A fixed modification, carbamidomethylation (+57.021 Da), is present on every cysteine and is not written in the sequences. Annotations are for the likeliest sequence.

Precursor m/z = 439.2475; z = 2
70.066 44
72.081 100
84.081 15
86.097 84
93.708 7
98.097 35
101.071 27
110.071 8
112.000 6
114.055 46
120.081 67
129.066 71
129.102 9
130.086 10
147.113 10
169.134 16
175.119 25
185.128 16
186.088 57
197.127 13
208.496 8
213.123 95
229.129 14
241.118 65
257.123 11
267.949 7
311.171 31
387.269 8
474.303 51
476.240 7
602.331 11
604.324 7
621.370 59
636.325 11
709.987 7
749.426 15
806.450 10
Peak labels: 175.12 -> y1 +R, 387.27 -> y3 +LV, 474.30 -> y4 +S, 621.37 -> y5 +F, 749.43 -> y7 +GA, 806.45 -> y8 +G, 129.07 -> b2 +AG, 186.09 -> b3 +G, 257.12 -> b4 +A, 101.07 -> a2, 229.13 -> a4, 72.08 -> V immonium, 86.10 -> L/I immonium, 120.08 -> F immonium
Candidates, best first:
1) AGGAFSLVR (confidence 0.99)
Elemental formula: C39H64N12O11
Calculated mass: 876.4818 Da
Mass error: -1.5 ppm
Matched intensity: 55%
Bonds covered: 7 of 8
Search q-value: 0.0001
Source protein: Synaptogyrin 2 (SYNGR2, A0A674HVY7)
Observed mass: 876.480 Da

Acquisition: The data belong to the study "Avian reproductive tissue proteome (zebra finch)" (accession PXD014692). The sample was taken from Taeniopygia guttata. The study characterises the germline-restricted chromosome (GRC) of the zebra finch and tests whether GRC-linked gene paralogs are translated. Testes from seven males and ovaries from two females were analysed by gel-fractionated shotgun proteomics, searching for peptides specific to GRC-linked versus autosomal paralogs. Recorded for this sample: run type: fraction series; extract: RIPA buffer protein extract, SDS-PAGE in-gel tryptic digest. Enzyme: trypsin. How were the spectra acquired? On Q Exactive, using HCD.